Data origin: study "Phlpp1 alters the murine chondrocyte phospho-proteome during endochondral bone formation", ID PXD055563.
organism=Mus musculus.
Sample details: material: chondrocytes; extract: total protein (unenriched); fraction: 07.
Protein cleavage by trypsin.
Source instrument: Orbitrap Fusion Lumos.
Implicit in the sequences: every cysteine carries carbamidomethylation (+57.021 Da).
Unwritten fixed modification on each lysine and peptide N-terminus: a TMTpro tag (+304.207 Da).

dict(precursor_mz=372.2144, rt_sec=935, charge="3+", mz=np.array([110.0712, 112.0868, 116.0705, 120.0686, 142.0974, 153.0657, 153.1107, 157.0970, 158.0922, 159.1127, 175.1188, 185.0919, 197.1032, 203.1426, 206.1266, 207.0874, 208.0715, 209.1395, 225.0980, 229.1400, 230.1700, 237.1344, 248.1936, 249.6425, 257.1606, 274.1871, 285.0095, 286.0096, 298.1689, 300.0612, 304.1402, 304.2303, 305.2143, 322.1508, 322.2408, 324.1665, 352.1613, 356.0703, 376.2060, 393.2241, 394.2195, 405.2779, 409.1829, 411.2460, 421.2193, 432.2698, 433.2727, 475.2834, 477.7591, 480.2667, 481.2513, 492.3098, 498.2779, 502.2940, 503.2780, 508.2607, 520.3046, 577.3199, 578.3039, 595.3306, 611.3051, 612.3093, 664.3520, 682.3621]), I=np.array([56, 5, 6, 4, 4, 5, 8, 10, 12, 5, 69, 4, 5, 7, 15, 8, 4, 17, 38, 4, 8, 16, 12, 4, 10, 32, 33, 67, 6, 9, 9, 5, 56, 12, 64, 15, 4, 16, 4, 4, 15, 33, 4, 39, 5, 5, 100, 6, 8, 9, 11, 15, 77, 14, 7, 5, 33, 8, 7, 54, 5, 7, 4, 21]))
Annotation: {"175.12": "y1", "274.19": "y2", "411.25": "y3", "206.13": "y3 2+", "498.28": "y4", "249.64": "y4 2+", "595.33": "y5", "298.17": "y5 2+", "682.36": "y6", "433.27": "b1", "520.30": "b2", "158.09": "y1-NH3", "257.16": "y2-NH3", "394.22": "y3-NH3", "480.27": "y4-H2O", "481.25": "y4-NH3", "577.32": "y5-H2O", "578.30": "y5-NH3", "664.35": "y6-H2O", "502.29": "b2-H2O", "503.28": "b2-NH3", "405.28": "a1", "492.31": "a2", "157.10": "int. SP-CO", "185.09": "int. SP", "197.10": "int. SH-CO", "207.09": "int. SH-H2O", "209.14": "int. HV-CO", "225.10": "int. SH", "237.13": "int. HV", "304.14": "int. PSH-H2O", "322.15": "int. PSH", "324.17": "int. SHV", "409.18": "int. SPSH", "421.22": "int. PSHV", "110.07": "imm H", "112.09": "imm R-NH3", "305.21": "cleaved tag"}
First choice: QSPSHVR (prob. 99%)
Calculated mass: 1113.6215 Da
Share of listed intensity explained: 73%
Bond coverage: 6 of 6
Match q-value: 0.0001
Source protein: Hornerin (HRNR, Q86YZ3)
Location: 305-311
Residues whose order the peaks leave open: none